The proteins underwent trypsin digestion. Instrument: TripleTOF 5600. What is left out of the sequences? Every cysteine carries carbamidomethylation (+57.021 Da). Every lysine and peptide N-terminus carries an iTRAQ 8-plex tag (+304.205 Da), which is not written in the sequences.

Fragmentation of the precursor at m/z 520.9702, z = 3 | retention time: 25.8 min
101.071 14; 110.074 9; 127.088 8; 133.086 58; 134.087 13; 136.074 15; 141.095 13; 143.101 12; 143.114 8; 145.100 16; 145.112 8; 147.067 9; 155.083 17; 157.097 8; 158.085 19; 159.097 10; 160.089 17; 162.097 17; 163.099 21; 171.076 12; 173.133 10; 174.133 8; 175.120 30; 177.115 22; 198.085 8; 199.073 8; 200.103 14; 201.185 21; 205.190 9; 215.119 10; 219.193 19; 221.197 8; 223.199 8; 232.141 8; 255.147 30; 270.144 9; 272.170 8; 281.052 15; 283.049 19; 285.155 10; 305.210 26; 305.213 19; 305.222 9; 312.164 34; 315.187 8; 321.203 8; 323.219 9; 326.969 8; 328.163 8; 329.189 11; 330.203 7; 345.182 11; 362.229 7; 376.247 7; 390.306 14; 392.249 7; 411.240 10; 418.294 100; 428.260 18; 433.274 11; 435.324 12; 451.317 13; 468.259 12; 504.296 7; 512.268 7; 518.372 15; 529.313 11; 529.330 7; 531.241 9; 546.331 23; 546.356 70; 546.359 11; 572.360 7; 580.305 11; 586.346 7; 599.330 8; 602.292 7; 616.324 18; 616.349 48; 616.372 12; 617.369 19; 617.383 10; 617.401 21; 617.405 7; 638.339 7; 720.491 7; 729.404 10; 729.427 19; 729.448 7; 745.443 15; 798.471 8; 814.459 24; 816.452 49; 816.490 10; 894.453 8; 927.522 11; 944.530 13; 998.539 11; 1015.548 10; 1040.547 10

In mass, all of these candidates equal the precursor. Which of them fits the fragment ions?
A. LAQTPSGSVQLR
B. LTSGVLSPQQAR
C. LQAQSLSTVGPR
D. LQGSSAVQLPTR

The answer is C.

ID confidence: 0.99
Fragment ions:
101.071,immonium Q
175.120,y(1)
255.147,y(2)-NH3
272.170,y(2)
305.213,intact tag
312.164,y(3)-NH3
328.163,internal QAQ
329.189,y(3)
390.306,a(1)
411.240,y(4)-NH3
418.294,b(1)
428.260,y(4)
529.313,y(5)
529.330,b(2)-NH3
546.356,b(2)
616.349,y(6)
617.401,b(3)
729.427,y(7)
745.443,b(4)
814.459,b(5)-H2O
816.452,y(8)
944.530,y(9)
998.539,y(10)-NH3
1015.548,y(10)